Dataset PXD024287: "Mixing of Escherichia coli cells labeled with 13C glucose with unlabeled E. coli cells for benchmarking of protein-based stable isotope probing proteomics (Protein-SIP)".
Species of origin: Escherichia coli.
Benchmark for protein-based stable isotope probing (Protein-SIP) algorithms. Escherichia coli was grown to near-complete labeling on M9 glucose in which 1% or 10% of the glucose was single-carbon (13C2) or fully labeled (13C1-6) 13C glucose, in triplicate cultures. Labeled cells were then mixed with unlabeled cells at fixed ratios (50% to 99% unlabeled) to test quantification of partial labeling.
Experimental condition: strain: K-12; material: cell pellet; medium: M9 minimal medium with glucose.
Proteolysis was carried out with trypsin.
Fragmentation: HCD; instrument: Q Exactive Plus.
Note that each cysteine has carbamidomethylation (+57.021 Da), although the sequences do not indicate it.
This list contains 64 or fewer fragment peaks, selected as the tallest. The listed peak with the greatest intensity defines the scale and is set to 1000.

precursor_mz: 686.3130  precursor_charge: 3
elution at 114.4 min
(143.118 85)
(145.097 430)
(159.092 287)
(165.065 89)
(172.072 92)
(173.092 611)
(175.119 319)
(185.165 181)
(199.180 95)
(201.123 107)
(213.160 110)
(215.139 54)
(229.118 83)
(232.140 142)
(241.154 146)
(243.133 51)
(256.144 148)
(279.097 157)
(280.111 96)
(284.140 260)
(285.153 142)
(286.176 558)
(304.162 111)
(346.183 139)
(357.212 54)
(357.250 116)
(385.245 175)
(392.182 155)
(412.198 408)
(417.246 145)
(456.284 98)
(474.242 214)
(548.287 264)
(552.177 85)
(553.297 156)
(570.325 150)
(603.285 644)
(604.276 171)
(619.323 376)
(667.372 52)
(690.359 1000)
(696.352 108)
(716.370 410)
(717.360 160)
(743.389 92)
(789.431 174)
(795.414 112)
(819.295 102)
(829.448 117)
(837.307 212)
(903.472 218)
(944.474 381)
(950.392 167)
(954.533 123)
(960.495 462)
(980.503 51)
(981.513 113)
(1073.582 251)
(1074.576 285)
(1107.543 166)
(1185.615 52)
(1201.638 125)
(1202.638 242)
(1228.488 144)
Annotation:
| m/z | ion |
|---|---|
| 175.119 | y1 +R |
| 232.140 | y2 +G |
| 346.183 | y3 +N |
| 474.242 | y4 +Q |
| 603.285 | y5 +E |
| 716.370 | y6 +L |
| 829.448 | y7 +L |
| 944.474 | y8 +D |
| 1107.543 | y9 +Y |
| 552.177 | b4 |
| 837.307 | b7 +N[Deamidated]GL |
| 950.392 | b8 +L |
| 1228.488 | b10 +YD |
| 819.295 | b7-H2O |
| 280.111 | a2 |
| 392.182 | int LYD |
Call: CFEDN[Deamidated]GLLYDLLEQNGR
Estimated probability: 95%
Alternatives: none
Elemental formula: C88H133N23O32S
Monoisotopic mass: 2055.9208 Da
Mass error: -1.7 ppm
Share of listed intensity explained: 27%
Backbone bonds with an ion: 11 of 16
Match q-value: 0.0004
Species: Escherichia coli
Precursor neutral mass: 2055.917 Da